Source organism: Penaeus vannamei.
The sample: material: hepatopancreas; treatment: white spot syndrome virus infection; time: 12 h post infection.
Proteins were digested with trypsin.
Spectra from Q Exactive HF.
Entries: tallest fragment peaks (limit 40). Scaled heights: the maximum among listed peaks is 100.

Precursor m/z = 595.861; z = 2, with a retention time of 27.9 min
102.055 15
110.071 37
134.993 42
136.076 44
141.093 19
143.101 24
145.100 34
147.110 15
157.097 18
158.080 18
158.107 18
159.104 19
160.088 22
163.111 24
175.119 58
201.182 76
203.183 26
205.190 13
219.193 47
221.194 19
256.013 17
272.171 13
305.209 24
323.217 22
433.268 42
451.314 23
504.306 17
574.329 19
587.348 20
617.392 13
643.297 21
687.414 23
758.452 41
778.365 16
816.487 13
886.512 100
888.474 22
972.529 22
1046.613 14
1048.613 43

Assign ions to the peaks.
175.119 is y1, 574.329 is y5, 687.414 is y6, 758.452 is y7, 433.268 is b1, 504.306 is b2, 617.392 is b3, 816.487 is b5, 587.348 is p-17^2

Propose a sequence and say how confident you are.
[iTRAQ8plex]-QALAQVTR
ID confidence: very strong

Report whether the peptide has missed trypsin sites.
No site was missed.

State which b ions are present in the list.
b1, b2, b3 and b5.

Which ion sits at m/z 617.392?
The ion b3 accounts for m/z 617.392: the first 3 residues (QAL), charge 1+.

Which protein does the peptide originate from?
Translocating chain-associated membrane protein (C7M84_022255, A0A3R7MS81), residues 328 to 335 (other genes whose proteins hold it: 1).